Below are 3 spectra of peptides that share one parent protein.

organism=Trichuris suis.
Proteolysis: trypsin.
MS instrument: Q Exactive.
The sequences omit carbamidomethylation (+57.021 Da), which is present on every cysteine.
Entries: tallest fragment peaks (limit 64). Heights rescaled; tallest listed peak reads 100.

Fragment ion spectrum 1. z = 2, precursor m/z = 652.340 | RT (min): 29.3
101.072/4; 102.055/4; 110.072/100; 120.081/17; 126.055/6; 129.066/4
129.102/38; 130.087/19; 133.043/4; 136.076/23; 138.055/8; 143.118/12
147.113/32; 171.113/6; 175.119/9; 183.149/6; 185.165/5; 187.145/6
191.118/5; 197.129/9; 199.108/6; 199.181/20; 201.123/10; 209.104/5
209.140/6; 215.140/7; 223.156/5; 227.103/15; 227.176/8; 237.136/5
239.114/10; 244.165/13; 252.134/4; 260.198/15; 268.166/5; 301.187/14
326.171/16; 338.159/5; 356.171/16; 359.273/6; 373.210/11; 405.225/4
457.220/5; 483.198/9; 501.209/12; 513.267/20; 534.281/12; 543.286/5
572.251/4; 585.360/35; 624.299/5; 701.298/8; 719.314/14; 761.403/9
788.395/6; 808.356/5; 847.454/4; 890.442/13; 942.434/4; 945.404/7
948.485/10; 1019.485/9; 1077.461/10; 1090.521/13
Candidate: FAHTFDPEVLK 0.99
Peak identities:
imm H 110.072
y1-H2O 129.102
y5 585.360
y1 147.113
y1-NH3 130.087
imm F 120.081
b3 356.171
internal-PEV 326.171
internal-PE 227.103
y2 260.198
b6 719.314
y9-H2O++ 534.281
internal-HTFD 501.209
internal-HT 239.114
b6-H2O 701.298
b8 945.404
internal-PE-CO 199.108
y9++ 543.286
internal-AH 209.104
b3-H2O 338.159
b4 457.220
a2 191.118
imm E 102.055
y7 847.454

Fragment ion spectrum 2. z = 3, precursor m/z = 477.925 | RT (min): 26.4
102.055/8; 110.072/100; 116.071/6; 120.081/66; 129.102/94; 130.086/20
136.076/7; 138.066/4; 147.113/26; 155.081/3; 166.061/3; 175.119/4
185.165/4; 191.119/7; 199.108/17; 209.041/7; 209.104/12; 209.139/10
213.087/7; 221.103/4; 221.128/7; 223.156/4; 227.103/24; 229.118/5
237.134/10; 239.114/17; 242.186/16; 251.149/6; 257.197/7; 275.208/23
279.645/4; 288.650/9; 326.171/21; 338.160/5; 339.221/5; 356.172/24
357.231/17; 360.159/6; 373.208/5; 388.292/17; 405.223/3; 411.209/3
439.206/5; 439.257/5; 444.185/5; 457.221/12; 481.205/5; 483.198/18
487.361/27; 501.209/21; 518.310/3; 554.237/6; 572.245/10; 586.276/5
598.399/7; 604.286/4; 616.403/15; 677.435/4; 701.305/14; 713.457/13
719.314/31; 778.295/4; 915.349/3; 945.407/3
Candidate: FAHTFDPEVLKK 0.99
Peak identities:
imm H 110.072
y1-H2O 129.102
imm F 120.081
b6 719.314
y4 487.361
y1 147.113
b3 356.172
internal-PE 227.103
y2 275.208
internal-PEV 326.171
internal-HTFD 501.209
y1-NH3 130.086
internal-HT 239.114
y6++ 357.231
internal-PE-CO 199.108
y3 388.292
internal-LK 242.186
y5 616.403
b6-H2O 701.305
y6 713.457
b4 457.221
internal-AH 209.104
imm E 102.055
a2 191.119
y2-H2O 257.197
internal-DP 213.087
b6++ 360.159
b5-H2O 586.276
b4-H2O 439.206
internal-EV 229.118
b3-H2O 338.160
internal-PEVL 439.257
b5 604.286
internal-HT-H2O 221.103
b8 945.407
y10+++ 405.223

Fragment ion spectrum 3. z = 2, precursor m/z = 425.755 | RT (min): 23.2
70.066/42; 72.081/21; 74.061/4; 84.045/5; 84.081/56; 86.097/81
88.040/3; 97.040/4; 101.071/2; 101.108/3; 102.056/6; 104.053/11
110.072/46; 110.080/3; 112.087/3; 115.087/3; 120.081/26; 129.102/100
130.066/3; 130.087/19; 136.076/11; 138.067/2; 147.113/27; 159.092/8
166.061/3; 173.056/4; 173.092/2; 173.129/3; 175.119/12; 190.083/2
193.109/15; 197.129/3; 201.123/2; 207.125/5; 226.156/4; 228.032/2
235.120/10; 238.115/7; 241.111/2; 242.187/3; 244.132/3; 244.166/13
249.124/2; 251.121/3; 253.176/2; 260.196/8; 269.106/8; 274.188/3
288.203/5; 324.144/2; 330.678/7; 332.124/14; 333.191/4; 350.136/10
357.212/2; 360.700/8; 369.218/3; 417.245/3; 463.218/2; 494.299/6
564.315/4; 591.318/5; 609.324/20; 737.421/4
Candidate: LKDSFLK 0.98
Peak identities:
y1-H2O 129.102
imm L/I 86.097
imm K-NH3 84.081
y1 147.113
imm F 120.081
y5 609.324
y1-NH3 130.087
internal-DSF-H2O 332.124
internal-DSF 350.136
y2 260.196
y6-NH3++ 360.700
y4 494.299
b5 591.318
y6 737.421
b2 242.187
imm K 101.108
imm D 88.040
prec-NH3++ 417.245
y6++ 369.218
b3 357.212
internal-DSFL 463.218

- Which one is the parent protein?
  Protein disulfide-isomerase (M513_04105, A0A085NG06).

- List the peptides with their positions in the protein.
  LKDSFLK (158-164), FAHTFDPEVLK (175-185), FAHTFDPEVLKK (175-186).

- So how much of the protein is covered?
  19 of 484 amino acid residues (4%).